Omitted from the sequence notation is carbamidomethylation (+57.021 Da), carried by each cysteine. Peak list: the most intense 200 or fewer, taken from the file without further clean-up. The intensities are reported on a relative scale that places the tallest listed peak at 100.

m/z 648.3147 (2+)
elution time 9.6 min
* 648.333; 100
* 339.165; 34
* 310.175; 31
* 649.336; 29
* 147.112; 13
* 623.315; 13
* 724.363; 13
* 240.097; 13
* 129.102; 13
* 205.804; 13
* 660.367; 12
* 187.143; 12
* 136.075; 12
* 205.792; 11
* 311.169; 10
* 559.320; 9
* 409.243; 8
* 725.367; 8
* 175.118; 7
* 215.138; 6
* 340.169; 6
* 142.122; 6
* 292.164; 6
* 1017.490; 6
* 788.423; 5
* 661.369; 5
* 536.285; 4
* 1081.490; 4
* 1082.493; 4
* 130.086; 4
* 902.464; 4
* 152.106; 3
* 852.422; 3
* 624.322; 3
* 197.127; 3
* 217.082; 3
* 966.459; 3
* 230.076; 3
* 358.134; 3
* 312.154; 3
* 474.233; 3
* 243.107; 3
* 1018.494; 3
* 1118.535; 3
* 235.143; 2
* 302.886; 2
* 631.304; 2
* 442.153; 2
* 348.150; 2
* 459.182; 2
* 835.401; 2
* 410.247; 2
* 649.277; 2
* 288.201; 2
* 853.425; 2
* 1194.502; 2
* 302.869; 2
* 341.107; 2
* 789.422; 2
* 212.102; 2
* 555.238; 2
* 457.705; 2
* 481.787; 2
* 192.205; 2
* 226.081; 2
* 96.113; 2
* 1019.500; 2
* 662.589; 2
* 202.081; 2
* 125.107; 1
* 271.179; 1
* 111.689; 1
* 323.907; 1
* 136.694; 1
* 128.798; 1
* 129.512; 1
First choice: LTDNQTSTM(ox)IR (0.99)
PTMs: oxidation on M9; Formula: C51H90N16O21S; Intensity explained: 29%; Bond coverage: 8 of 10; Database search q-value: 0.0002; Protein: Protein argonaute-2 (Ago2, Q8CJG0); Position in protein: 357-367; Taxon: Mus musculus; Neutral mass: 1294.615 Da
Fragment annotation:
y1+ 175.12
a2+ 187.14
b2-H2O+ 197.13
b2+ 215.14
y2-NH3+ 271.18
y2+ 288.20
b3-H2O+ 312.15
internal-DNQ 358.13
internal-TDNQ 459.18
y4+ 536.29
b5-NH3+ 555.24
y5-CH4SO+ 559.32
y5+ 623.32
y5+ iso1 624.32
y6-CH4SO+ 660.37
y6-CH4SO+ iso1 661.37
y6+ 724.36
y6+ iso1 725.37
y7-CH4SO+ 788.42
y7-CH4SO+ iso1 789.42
y7-NH3+ 835.40
y7+ 852.42
y7+ iso1 853.43
y8-CH4SO+ 902.46
y8+ 966.46
y9-CH4SO+ 1017.49
y9-CH4SO+ iso1 1018.49
y9-CH4SO+ iso2 1019.50
y9+ 1081.49
y9+ iso1 1082.49
y10-CH4SO+ 1118.54

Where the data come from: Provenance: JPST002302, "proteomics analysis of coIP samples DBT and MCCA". Species: Mus musculus. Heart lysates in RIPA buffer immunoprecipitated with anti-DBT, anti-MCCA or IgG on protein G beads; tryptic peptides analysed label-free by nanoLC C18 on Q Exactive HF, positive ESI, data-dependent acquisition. Experimental condition: genotype: wild type; treatment: anti-DBT antibody pull-down. Protein cleavage by trypsin. The fragmentation method was HCD.